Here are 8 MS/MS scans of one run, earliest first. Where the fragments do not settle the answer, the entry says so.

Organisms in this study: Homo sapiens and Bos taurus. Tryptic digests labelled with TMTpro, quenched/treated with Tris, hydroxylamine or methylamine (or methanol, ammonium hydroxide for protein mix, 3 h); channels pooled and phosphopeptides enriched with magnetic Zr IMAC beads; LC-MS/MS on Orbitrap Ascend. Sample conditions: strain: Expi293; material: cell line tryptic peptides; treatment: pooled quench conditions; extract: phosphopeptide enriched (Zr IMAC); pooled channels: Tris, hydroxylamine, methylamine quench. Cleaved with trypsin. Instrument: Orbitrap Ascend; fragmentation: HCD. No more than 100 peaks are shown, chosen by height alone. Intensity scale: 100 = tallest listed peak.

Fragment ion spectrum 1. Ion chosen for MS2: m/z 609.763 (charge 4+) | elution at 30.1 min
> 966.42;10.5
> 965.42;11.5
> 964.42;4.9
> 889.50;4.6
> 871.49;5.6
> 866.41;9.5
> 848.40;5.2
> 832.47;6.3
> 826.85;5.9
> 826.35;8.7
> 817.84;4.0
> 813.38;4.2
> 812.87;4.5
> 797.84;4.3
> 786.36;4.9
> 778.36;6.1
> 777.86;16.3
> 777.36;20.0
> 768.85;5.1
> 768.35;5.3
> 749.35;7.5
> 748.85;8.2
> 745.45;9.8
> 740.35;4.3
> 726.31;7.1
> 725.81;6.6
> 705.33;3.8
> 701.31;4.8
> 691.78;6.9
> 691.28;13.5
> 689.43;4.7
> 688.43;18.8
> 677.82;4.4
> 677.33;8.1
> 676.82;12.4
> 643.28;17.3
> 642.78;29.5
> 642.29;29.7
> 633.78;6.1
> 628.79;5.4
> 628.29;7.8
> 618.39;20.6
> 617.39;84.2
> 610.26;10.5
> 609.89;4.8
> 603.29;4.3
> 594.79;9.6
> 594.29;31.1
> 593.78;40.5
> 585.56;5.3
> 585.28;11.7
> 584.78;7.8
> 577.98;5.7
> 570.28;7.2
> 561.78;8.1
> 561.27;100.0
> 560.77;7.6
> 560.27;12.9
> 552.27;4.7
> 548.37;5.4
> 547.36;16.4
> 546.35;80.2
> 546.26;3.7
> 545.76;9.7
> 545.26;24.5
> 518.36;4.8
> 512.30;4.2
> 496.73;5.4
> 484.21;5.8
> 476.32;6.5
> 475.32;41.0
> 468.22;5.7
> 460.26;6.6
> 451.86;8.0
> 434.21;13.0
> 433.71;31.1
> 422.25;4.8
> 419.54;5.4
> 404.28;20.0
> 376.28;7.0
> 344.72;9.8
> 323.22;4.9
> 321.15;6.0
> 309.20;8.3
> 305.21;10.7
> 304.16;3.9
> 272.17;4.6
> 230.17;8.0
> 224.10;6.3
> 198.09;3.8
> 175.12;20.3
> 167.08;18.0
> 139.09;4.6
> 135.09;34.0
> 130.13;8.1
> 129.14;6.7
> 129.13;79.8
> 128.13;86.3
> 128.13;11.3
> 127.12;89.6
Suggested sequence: unassigned

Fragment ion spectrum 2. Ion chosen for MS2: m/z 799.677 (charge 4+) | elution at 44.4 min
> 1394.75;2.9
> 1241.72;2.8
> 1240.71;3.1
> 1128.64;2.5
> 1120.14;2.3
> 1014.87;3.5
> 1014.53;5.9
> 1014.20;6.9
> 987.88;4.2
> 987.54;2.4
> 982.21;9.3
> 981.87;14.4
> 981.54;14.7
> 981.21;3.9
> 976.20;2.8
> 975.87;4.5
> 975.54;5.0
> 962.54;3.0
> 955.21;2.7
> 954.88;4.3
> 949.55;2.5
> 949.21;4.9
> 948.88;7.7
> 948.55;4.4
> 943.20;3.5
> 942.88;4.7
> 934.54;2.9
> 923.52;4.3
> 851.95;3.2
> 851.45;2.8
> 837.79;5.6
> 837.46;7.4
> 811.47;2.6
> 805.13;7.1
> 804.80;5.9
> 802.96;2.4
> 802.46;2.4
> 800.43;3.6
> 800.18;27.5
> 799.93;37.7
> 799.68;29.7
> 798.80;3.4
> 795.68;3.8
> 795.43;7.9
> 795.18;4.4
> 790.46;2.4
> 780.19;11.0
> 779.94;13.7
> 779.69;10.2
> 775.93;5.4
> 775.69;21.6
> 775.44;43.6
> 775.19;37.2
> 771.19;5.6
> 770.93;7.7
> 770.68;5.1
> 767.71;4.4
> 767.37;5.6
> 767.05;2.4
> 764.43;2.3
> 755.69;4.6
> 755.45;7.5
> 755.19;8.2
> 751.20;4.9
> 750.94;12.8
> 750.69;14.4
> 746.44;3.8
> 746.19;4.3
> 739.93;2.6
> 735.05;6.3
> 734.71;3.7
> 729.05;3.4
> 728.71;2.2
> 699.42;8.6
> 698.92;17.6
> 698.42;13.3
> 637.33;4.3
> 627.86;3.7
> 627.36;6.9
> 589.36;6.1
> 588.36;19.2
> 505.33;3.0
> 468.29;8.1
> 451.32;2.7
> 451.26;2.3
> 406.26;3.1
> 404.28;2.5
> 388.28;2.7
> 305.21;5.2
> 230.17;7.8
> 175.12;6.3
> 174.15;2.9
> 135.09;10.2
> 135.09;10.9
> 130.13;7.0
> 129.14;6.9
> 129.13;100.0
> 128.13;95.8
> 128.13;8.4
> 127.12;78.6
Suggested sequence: unidentified

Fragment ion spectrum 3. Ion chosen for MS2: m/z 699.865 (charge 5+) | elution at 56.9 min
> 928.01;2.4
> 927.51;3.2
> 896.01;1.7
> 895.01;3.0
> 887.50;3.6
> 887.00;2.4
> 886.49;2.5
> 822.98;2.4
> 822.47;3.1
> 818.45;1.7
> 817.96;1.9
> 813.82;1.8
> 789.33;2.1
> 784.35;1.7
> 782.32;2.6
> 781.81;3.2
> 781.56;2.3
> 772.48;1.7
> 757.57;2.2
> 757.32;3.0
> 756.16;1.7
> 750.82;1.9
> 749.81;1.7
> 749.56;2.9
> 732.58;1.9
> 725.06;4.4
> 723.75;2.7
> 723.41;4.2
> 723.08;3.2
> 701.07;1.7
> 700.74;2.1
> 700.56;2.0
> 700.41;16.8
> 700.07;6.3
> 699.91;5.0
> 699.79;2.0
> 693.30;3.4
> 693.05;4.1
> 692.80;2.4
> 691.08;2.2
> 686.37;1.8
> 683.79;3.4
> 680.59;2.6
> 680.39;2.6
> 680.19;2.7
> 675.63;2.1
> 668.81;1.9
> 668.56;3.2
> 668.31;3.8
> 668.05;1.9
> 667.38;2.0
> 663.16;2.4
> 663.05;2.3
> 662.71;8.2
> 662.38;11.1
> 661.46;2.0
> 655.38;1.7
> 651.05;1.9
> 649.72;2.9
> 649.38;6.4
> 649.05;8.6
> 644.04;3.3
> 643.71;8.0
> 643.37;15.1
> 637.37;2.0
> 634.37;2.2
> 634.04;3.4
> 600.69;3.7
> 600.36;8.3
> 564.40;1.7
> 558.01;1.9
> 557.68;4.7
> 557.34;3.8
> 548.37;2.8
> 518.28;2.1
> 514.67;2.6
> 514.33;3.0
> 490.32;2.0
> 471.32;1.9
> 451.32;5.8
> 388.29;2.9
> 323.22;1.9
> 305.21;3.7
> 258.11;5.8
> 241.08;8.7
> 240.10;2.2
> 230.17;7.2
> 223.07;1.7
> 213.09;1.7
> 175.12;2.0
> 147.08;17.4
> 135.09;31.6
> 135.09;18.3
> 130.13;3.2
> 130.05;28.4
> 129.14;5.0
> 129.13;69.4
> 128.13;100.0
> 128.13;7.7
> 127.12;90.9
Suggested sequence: none found

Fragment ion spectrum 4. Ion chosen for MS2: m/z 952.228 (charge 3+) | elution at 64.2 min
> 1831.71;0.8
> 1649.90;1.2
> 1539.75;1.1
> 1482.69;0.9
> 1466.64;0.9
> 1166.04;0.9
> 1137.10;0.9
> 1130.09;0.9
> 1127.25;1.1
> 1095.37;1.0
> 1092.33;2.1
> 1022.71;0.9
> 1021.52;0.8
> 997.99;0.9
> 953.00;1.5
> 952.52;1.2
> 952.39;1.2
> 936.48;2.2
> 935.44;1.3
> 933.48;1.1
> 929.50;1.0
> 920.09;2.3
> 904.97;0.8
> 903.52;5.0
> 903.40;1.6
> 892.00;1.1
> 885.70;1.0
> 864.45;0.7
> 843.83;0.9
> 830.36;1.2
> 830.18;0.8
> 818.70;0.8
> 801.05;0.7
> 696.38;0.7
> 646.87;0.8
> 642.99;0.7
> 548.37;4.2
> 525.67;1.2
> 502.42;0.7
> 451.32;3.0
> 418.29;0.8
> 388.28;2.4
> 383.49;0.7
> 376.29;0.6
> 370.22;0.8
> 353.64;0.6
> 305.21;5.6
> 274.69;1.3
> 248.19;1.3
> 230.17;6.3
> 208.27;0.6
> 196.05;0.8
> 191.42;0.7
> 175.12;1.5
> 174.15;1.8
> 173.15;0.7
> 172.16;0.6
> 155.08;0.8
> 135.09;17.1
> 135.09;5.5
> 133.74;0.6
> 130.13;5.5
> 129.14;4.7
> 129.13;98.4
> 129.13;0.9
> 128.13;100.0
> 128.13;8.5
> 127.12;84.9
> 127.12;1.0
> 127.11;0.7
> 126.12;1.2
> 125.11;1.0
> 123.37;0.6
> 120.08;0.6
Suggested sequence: unknown

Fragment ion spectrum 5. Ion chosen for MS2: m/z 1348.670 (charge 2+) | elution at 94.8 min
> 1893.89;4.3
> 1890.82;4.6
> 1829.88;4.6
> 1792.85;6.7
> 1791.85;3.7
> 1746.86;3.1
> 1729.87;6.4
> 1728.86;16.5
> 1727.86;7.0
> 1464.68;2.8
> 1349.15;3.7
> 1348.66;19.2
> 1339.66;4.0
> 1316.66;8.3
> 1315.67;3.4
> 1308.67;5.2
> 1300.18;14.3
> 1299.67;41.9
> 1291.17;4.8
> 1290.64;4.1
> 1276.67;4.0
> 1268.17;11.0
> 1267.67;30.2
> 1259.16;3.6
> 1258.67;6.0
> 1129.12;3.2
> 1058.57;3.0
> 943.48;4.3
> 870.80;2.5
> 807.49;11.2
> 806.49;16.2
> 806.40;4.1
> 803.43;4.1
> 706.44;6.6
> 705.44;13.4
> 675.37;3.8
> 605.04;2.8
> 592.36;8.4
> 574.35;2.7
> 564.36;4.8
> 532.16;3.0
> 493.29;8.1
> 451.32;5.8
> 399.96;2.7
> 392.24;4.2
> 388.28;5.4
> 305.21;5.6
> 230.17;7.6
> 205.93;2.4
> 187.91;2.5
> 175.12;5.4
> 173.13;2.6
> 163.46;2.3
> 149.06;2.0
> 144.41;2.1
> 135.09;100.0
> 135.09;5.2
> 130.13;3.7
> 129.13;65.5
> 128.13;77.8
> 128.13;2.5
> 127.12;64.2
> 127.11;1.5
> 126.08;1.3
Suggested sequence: none found

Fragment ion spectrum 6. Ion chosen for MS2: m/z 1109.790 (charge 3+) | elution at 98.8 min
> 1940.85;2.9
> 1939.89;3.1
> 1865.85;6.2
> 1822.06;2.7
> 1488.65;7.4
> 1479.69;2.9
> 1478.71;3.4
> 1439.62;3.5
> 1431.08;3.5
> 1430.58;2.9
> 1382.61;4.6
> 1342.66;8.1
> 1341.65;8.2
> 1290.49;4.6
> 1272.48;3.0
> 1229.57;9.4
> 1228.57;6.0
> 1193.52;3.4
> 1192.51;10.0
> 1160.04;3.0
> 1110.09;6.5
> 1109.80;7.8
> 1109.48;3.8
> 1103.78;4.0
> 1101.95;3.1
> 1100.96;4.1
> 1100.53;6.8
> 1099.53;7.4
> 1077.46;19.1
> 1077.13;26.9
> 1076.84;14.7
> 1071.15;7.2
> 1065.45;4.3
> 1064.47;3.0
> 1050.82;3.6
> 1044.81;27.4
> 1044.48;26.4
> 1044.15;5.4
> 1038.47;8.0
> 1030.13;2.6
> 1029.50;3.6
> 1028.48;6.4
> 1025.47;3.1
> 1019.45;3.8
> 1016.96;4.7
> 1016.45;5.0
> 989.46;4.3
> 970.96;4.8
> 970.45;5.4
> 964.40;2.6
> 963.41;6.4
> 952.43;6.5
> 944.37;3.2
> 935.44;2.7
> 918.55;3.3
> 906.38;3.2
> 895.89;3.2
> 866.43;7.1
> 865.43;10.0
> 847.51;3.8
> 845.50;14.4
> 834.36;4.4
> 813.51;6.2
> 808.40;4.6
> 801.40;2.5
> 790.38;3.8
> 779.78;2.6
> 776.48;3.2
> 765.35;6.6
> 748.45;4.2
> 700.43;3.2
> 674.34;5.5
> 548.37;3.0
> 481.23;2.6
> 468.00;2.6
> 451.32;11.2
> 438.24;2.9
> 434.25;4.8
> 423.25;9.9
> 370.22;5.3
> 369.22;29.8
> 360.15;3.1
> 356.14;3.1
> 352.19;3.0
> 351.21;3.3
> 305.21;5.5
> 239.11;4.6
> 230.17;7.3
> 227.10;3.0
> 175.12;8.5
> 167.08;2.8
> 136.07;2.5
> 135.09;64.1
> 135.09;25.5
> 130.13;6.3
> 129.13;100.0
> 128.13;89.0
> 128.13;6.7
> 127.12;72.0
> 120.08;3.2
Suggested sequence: no peptide assigned

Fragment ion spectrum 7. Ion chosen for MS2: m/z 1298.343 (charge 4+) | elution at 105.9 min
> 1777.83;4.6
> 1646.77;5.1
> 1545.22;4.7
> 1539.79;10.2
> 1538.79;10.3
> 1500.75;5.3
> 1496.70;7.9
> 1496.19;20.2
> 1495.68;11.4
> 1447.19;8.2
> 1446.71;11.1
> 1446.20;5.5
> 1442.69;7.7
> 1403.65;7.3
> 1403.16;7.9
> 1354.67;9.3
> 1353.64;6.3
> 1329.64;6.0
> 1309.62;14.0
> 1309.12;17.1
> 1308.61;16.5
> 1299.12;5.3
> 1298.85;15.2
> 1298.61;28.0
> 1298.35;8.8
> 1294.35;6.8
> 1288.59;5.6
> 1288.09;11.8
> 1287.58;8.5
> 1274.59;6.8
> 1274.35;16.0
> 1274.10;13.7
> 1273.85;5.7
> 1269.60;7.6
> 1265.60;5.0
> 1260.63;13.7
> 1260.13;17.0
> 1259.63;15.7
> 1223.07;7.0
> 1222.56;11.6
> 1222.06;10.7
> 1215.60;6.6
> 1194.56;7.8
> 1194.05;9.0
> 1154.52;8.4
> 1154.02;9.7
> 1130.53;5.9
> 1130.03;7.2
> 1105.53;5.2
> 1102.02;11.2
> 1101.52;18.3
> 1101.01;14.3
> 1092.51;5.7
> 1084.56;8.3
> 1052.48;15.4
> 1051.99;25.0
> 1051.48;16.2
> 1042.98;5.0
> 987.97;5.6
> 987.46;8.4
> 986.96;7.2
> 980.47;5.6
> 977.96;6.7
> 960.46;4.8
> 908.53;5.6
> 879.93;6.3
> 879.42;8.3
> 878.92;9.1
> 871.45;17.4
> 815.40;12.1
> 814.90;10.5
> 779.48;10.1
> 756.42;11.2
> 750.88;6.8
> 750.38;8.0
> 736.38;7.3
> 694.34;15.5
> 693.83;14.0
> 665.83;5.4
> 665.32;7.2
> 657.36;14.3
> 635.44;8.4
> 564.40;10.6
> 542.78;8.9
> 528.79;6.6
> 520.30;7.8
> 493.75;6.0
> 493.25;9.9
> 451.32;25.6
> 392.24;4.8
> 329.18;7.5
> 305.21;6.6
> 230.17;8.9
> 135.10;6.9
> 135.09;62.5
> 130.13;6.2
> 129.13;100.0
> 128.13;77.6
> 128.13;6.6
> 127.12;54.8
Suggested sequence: (+304.21)-YGDLPMY(+79.97)IISNGIDDDPHAAQDNLRVYYM(+15.99)QTY(+79.97)VNEALK(+304.21)
Confidence: 10%
Competing matches: (+304.21)-YGDLPMYIISNGIDDDPHAAQDNLRVYY(+79.97)M(+15.99)QTY(+79.97)VNEALK(+304.21) - 5%; (+304.21)-YGDLPMY(+79.97)IISNGIDDDPHAAQDNLRVY(+79.97)YM(+15.99)QTYVNEALK(+304.21) - 5%; (+304.21)-YGDLPMY(+79.97)IISNGIDDDPHAAQDNLRVYY(+79.97)M(+15.99)QTYVNEALK(+304.21) - 5%
Positional isomers that this scan does not fully resolve.
Fragment ions for the first candidate: 127.12 = tag reporter, 128.13 = tag reporter, 128.13 = tag reporter, 129.13 = tag reporter, 130.13 = tag reporter, 305.21 = tag ion, 451.32 = y1, 564.40 = y2, 635.44 = y3, 1273.85 = p-H3PO4++++, 1274.10 = p-H3PO4++++ isotope, 1274.35 = p-H3PO4++++ 2nd isotope, 1298.35 = p++++, 1298.61 = p++++ isotope, 1298.85 = p++++ 2nd isotope

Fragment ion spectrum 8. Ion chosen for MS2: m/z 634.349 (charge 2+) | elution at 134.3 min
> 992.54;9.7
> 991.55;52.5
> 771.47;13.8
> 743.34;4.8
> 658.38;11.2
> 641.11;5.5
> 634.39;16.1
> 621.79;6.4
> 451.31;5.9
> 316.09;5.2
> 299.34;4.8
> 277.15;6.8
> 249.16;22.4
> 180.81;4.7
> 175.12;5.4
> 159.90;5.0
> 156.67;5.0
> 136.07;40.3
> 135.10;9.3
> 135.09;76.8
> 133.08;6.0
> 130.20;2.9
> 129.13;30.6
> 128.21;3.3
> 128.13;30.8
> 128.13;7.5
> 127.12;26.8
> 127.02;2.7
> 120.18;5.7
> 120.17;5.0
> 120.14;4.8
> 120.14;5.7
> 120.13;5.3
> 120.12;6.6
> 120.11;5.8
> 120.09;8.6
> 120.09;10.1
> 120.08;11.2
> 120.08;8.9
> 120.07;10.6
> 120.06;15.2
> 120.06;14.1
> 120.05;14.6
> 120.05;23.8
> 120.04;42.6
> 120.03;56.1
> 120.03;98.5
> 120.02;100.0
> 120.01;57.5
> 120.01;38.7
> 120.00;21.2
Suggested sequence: (+304.21)-M(+15.99)ASELLQR
Confidence: 35%
Fragment ions: 127.12 = tag reporter, 128.13 = tag reporter, 128.13 = tag reporter, 129.13 = tag reporter, 175.12 = y1, 658.38 = y5